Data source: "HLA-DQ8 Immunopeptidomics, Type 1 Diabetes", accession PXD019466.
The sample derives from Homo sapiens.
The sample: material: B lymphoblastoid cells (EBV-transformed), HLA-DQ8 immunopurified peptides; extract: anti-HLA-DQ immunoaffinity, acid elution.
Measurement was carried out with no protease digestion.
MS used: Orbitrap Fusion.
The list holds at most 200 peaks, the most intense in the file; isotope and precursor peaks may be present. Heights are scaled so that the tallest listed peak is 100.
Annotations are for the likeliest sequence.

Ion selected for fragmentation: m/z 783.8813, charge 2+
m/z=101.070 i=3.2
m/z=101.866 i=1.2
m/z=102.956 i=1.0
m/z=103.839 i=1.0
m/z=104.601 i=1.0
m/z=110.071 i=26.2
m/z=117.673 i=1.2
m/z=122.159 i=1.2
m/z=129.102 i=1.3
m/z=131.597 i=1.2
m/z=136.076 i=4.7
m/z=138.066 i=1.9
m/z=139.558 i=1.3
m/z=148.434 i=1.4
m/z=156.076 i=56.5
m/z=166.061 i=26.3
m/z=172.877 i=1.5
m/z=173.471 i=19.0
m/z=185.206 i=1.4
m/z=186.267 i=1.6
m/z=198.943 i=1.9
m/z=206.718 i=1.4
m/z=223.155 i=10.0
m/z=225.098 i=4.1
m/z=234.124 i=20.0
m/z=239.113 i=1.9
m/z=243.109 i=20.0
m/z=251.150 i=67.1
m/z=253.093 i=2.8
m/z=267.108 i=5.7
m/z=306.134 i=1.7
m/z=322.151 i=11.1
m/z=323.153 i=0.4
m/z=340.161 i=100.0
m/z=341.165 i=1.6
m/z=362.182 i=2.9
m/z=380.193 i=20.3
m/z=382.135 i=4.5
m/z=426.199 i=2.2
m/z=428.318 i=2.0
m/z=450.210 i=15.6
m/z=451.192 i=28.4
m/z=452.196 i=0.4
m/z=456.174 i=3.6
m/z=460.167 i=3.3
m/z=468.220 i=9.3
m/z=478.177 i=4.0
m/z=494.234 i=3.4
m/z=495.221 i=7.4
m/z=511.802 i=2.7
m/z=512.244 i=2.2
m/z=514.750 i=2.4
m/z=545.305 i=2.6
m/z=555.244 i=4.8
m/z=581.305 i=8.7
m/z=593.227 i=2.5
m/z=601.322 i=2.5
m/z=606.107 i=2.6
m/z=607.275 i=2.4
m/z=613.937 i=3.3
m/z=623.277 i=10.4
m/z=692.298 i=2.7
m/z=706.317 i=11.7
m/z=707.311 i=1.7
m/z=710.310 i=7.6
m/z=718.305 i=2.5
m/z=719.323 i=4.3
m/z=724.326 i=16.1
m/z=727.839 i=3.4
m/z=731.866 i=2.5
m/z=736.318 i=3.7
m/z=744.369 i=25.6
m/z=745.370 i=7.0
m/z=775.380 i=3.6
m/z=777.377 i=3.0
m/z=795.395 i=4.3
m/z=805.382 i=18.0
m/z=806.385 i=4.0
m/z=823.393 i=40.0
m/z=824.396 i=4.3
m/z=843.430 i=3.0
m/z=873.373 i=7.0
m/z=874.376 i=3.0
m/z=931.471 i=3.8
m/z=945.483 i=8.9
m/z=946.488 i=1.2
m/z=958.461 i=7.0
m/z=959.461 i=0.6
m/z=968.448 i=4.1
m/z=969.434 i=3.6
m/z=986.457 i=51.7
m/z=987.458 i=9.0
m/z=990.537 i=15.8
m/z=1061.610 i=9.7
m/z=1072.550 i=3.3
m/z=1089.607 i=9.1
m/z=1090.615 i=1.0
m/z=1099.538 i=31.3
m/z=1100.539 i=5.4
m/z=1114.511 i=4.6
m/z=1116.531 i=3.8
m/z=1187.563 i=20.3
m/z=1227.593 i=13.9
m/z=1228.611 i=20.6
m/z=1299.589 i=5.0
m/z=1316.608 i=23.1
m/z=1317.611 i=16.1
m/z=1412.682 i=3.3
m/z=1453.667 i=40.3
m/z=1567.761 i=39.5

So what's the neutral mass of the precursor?
Result 1565.748 Da; calc: (m/z − 1.00728) × 2.

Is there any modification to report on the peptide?
The answer is no.

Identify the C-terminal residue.
Histidine, H.

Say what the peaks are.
{"340.161": "y3", "251.150": "b2", "156.076": "y1", "986.457": "b8", "1453.667": "y12", "823.393": "b7", "1099.538": "b9", "451.192": "y4-17", "110.071": "H immonium", "744.369": "y6", "1316.608": "y11", "380.193": "b3", "1187.563": "y10", "243.109": "y2", "805.382": "b7-18", "724.326": "b6", "1317.611": "y11 M+1", "450.210": "y4-18", "1227.593": "b10", "706.317": "b6-18", "322.151": "y3-18", "623.277": "b5", "223.155": "a2", "468.220": "y4", "987.458": "b8 M+1", "581.305": "y5", "495.221": "b4", "958.461": "a8", "745.370": "y6 M+1", "267.108": "int(HE)", "1100.539": "b9 M+1", "1299.589": "y11-17", "136.076": "Y immonium", "382.135": "int(HED)", "824.396": "b7 M+1", "795.395": "a7", "968.448": "b8-18", "225.098": "y2-18", "806.385": "b7-18 M+1", "969.434": "b8-17", "1072.550": "y9", "101.070": "Q immonium", "843.430": "y7", "362.182": "b3-18", "138.066": "y1-18", "239.113": "int(HE-28)", "341.165": "y3 M+1", "959.461": "a8 M+1", "452.196": "y4-17 M+1", "323.153": "y3-18 M+1"}

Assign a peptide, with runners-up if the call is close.
IHEDQTVYIQPSH 99%

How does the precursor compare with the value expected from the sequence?
Expected m/z 783.8810; deviation +0.4 ppm.

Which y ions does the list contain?
y1, y2, y3, y4, y5, y6, y7, y9, y10, y11 and y12.

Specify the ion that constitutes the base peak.
That peak, m/z 340.161, is y3: the last 3 residues (PSH), charge 1+.

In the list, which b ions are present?
b2, b3, b4, b5, b6, b7, b8, b9 and b10.